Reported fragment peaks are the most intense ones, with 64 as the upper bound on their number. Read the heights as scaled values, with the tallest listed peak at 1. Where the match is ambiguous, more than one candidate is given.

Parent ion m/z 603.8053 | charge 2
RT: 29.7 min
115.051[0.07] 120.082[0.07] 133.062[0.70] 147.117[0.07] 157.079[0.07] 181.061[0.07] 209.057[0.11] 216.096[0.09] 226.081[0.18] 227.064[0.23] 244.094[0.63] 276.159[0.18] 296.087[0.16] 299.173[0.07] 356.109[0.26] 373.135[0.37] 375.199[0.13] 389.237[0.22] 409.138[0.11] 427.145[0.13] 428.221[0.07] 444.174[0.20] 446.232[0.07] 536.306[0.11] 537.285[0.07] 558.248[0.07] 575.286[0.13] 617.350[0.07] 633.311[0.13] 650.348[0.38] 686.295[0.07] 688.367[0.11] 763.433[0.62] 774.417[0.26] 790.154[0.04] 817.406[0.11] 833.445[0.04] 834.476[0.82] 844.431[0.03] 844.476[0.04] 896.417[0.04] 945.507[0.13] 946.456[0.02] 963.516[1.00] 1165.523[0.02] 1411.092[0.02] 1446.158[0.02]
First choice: DQEAINFLEK (99%)
PTMs: none
Chemical formula: C53H83N13O19
Backbone bonds with an ion: 7 of 9
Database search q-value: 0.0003
Species: Cicer arietinum
Order taken from the database: D1-Q2, E9-K10
Annotation: immonium F = 120.082 | a(2) = 216.096 | b(2)-H2O = 226.081 | b(2)-NH3 = 227.064 | b(2) = 244.094 | y(2) = 276.159 | int. AIN = 299.173 | b(3)-NH3 = 356.109 | b(3) = 373.135 | y(3) = 389.237 | b(4)-NH3 = 427.145 | b(4) = 444.174 | y(4) = 536.306 | y(9)-H2O++ = 537.285 | y(5) = 650.348 | y(6) = 763.433 | y(7) = 834.476 | y(8)-H2O = 945.507 | y(8) = 963.516

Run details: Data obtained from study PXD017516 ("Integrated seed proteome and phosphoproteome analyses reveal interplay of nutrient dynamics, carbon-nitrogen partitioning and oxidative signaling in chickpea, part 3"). The sample originates from Cicer arietinum. Peptides were produced with trypsin as the protease. Spectra from TripleTOF 6600.